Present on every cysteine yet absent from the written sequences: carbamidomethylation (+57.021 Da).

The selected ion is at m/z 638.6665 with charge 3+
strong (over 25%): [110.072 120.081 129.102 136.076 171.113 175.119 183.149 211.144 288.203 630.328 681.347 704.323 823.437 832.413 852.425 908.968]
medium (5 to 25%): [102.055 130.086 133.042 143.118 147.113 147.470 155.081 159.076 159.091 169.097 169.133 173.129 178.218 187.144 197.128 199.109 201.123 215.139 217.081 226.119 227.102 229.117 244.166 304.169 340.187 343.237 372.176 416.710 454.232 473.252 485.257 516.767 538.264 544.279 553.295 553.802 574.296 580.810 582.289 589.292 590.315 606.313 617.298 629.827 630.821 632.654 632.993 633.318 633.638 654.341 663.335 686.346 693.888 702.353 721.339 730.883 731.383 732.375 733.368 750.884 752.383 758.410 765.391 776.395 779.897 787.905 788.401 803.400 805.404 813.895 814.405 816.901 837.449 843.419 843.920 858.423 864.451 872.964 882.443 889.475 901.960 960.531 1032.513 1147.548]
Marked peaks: 175.119: y1 +R, 288.203: y2 +L, 589.292: y5 +EGD, 704.323: y6 +D, 832.413: y7 +K, 416.710: y7++, 473.252: y8++ +I, 1032.513: y9 +S, 516.767: y9++, 1147.548: y10 +D, 630.821: y11++ +I, 681.347: y12++ +T, 730.883: y13++ +V, 787.905: y14++ +N, 852.425: y15++ +E, 908.968: y16++ +L, 606.313: y16+++, 211.144: b2 +PL, 340.187: b3 +E, 454.232: b4 +N, 553.295: b5 +V, 654.341: b6 +T, 882.443: b8 +ID, 813.895: b15++, 814.405: y7-H2O, 843.419: y15-H2O++, 843.920: y15-NH3++, 864.451: b8-H2O, 183.149: a2, 632.654: precursor-H2O+++, 632.993: precursor-NH3+++, 173.129: int(VT-CO), 187.144: int(TI-CO), 197.128: int(TI-H2O), 201.123: int(VT), 215.139: int(TI), 229.117: int(ID), 102.055: imm E, 633.318: precursor-NH3+++ isotope, 788.401: y14++ isotope
Putative peptide: PLENVTIDSIKDEGDLR, 0.99
Calculated monoisotopic mass: 1912.9742 Da
Mass error: +1.8 ppm
Bond coverage: 14 of 16
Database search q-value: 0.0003
Specificity: one end was not made by the enzyme
Order not fixed by the main ion series: E13-D15

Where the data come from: Sample conditions: run type: standard; material: synthetic tryptic peptide pool. Mass spectrometer Orbitrap Fusion ETD, fragmentation HCD. The sample consists of synthetic peptides.